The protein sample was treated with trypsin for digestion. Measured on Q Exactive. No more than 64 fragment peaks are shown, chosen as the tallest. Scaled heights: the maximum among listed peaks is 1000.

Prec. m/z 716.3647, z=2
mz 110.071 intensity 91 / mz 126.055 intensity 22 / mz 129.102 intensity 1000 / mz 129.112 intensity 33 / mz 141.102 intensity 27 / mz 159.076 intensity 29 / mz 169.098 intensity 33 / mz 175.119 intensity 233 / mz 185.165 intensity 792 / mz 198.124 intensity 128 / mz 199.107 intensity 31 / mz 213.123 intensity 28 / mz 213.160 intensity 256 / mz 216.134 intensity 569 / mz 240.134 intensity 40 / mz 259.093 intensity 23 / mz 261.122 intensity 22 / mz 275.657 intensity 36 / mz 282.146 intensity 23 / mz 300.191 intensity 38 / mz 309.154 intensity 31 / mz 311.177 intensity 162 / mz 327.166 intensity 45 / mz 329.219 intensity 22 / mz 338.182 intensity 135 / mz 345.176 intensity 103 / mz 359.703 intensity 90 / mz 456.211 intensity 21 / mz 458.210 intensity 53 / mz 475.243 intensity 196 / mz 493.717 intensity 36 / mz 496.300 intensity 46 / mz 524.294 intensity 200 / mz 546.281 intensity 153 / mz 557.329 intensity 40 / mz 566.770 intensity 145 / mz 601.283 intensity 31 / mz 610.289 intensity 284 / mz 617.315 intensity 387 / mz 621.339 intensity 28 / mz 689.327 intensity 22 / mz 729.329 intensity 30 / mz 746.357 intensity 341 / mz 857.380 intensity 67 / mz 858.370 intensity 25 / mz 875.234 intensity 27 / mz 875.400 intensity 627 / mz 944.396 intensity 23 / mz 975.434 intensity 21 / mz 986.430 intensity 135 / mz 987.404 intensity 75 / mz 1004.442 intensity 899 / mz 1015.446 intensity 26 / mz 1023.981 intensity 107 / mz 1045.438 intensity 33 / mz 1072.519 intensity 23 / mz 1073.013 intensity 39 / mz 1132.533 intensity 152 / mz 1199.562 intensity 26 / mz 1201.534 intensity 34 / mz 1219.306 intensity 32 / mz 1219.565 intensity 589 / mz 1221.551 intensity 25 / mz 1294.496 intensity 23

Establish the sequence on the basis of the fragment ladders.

Since the precursor at m/z 716.3647 has charge 2+, its neutral mass is 1430.715 Da.

The y series is read from the C-terminus and starts from water plus a proton (19.018):
y1 175.119: +156.101 = R
y2 338.182: +163.063 = Y
y3 475.243: +137.061 = H
y4 546.281: +71.038 = A
y5 617.315: +71.034 = A
y6 746.357: +129.042 = E
y7 875.400: +129.043 = E
y8 1004.442: +129.042 = E
y9 1132.533: +128.091 = K
y10 1219.565: +87.032 = S
Remaining mass between the last y ion and MH+: 212.16 = possibly L/I + V (order not shown)

From the N-terminus, the b series, with one proton (1.007) as its origin:
b2 213.160: +212.153 = possibly L/I + V (order not shown)
b3 300.191: +87.031 = S
b5 557.329: +257.138 = possibly E + K, or R + T (order not shown)

Result: [212.153 Da]SKEEEAAHYR, incomplete where a mass is shown.

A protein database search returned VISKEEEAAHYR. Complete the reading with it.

VI weighs 212.152, for the gap of 212.153.
The peptide's calculated mass is 1430.715 Da.

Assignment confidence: 0.99
Marked peaks: [(1004.442, "y8"), (185.165, "a2"), (875.400, "y7"), (1219.565, "y10"), (216.134, "SK internal"), (617.315, "y5"), (746.357, "y6"), (610.289, "y10++"), (213.160, "b2"), (175.119, "y1"), (475.243, "y3"), (546.281, "y4"), (1132.533, "y9"), (566.770, "y9++"), (986.430, "y8-H2O"), (338.182, "y2"), (198.124, "SK-H2O internal"), (345.176, "SKE internal"), (110.071, "H immonium"), (458.210, "y3-NH3"), (327.166, "SKE-H2O internal"), (557.329, "b5"), (300.191, "b3"), (493.717, "y8-H2O++"), (129.112, "R immonium"), (601.283, "y10-H2O++"), (729.329, "y6-NH3"), (858.370, "y7-NH3"), (259.093, "EE internal"), (329.219, "ISK internal")]